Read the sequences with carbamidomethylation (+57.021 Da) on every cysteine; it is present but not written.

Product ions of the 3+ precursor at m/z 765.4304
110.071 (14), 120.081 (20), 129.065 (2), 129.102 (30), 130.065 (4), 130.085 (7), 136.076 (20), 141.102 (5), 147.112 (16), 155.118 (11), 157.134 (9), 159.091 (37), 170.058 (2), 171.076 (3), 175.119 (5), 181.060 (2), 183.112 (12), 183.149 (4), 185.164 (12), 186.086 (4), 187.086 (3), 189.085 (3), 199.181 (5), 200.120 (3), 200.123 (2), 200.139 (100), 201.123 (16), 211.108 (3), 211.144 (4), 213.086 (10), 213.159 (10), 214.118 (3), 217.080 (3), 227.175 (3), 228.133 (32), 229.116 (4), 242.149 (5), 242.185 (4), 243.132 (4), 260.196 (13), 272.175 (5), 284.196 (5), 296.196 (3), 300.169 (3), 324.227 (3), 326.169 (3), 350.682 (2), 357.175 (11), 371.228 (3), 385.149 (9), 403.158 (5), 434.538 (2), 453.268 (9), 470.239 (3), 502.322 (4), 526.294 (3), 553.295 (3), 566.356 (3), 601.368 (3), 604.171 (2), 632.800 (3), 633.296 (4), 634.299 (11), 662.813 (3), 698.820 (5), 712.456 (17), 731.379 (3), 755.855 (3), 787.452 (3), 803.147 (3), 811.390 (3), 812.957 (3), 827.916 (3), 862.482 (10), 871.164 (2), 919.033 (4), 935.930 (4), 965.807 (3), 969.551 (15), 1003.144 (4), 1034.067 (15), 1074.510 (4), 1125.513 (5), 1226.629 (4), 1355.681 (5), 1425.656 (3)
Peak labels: 129.102 is y1-H2O, 130.085 is y1-NH3, 147.112 is y1, 200.139 is a2, 211.108 is b2-NH3, 228.133 is b2, 242.185 is y2-H2O, 260.196 is y2, 324.227 is internal LPL, 357.175 is b3, 371.228 is y3-H2O, 453.268 is internal PLLE, 502.322 is y4, 553.295 is b5-H2O, 566.356 is internal PLLEL, 712.456 is y6, 812.957 is y14++, 862.482 is y15++, 919.033 is y16++, 969.551 is y17++, 1034.067 is y18++
Leading candidate: NIETLVSCLRDPALPLLELK
Estimated probability: 0.90
Modified residues: only the fixed ones
Precursor error: -1.0 ppm
Bonds covered: 9 of 19
Source protein: Acetyl-CoA carboxylase (TRIADDRAFT_22916, B3RSH2)
Protein positions: 793-812
Neutral mass: 2293.269 Da
Residues whose order the peaks leave open: N1-I2, S7-L14, P15-L16, L17-E18

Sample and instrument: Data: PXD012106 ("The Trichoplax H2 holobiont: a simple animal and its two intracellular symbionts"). Origin (species): Trichoplax sp. H2. Experimental condition: material: whole animals. Digestion of the proteins employed trypsin. Instrument and fragmentation method: Q Exactive, HCD.